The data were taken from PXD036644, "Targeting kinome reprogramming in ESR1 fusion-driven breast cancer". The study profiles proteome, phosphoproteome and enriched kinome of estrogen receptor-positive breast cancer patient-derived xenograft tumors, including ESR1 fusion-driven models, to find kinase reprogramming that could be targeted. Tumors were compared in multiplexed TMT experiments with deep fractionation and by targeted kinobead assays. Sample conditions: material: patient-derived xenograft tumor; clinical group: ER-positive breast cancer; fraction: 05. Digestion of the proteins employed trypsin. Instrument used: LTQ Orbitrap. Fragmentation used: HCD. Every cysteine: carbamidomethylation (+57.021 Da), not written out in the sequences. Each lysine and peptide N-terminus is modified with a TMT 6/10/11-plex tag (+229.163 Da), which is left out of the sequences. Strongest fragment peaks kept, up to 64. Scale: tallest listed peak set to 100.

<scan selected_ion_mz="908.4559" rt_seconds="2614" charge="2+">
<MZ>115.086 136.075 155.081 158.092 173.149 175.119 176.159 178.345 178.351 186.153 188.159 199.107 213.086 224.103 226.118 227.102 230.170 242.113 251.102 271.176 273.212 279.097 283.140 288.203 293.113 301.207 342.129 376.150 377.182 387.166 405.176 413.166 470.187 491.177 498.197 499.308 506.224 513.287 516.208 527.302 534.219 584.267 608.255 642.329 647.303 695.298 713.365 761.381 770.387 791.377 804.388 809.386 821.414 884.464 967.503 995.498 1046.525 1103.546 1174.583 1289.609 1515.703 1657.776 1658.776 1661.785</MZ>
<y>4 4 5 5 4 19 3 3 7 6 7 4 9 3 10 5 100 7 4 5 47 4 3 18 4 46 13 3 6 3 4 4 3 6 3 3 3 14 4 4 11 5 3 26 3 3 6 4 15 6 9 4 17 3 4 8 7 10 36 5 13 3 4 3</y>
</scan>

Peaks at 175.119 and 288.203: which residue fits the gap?
gap=113.084; residue=leucine or isoleucine (L/I); residue mass=113.084

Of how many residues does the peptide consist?
15 residues in total.

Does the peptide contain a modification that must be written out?
The answer is no.

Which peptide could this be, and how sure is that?
#1 APEDAGPQPGSYEIR - 99%

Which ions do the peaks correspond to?
intact tag 230.170; a1 273.212; b1 301.207; y11 1174.583; b4 642.329; y1 175.119; y2 288.203; y7 821.414; b6 770.387; internal PED 342.129; y14 1515.703; internal PGSYE 534.219; internal PQ 226.118; y10 1103.546; y7-NH3 804.388; b8 995.498; internal PGS 242.113; y9 1046.525; b5 713.365; y12 1289.609; internal GP 155.081; internal PE 227.102; y1-NH3 158.092; y2-NH3 271.176; internal SY 251.102; imm(Y) 136.075; internal YE 293.113; a8 967.503; internal PEDA 413.166; internal PGSY 405.176; b3 527.302; internal PE-CO 199.107; internal PGSYEI 647.303; internal GPQ 283.140; internal PEDAG 470.187; internal PGS-H2O 224.103; a3 499.308

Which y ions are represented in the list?
y1, y2, y7, y9, y10, y11, y12 and y14.

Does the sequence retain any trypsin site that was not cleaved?
There are none.